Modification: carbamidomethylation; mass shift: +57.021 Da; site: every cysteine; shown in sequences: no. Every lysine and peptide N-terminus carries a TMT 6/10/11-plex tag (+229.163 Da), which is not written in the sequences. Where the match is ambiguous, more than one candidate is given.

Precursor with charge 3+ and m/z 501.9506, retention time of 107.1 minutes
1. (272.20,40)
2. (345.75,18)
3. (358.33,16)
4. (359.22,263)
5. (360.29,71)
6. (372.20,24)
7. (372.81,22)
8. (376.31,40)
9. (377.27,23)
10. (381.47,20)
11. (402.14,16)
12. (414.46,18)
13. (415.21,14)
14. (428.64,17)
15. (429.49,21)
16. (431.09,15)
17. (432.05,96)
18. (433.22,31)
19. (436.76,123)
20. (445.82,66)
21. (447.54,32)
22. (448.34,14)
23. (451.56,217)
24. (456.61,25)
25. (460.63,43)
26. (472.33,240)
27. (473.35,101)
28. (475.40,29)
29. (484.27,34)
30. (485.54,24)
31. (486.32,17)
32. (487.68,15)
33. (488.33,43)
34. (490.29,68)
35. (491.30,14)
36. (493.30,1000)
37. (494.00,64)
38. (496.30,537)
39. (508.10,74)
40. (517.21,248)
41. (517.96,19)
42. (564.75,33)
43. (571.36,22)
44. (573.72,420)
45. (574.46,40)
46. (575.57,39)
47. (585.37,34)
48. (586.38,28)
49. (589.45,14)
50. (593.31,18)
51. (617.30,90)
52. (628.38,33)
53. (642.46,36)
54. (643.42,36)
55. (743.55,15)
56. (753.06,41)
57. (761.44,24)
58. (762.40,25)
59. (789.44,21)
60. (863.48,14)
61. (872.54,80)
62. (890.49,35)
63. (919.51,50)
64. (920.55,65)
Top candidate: FESPATGILSPR (very high)
Elemental formula: C65[13C]4H111N16[15N]O20
Precursor mass error: +0.3 ppm
Share of listed intensity explained: 50%
Bond coverage: 6 of 11
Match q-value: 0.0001
Measured neutral mass: 1502.830 Da
Fragment ions:
496.30 → parent-H2O 3+
573.72 → b9 2+
359.22 → y3
517.21 → b8 2+
472.33 → y4
451.56 → b7-H2O 2+
473.35 → y4 isotope
432.05 → b6 2+
617.30 → b10 2+
360.29 → y3 isotope
919.51 → b7
488.33 → b2-H2O
272.20 → y2
642.46 → y6
585.37 → y5
761.44 → b5

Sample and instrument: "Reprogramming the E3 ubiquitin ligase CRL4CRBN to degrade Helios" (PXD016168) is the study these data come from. Derived from Homo sapiens. Conditions of this sample: run type: fraction series; strain: Jurkat; material: cells; health: T-cell acute lymphoblastic leukemia cell line; time: 4 hours; tmt channels: vehicle (DMSO) x3, ALV1 1 µM, ALV2 1 µM; fraction: 11. Digestion: trypsin. The instrument was Orbitrap Fusion Lumos, and the fragmentation method was CID. MS2 resolution: low (0.5 m/z tolerance).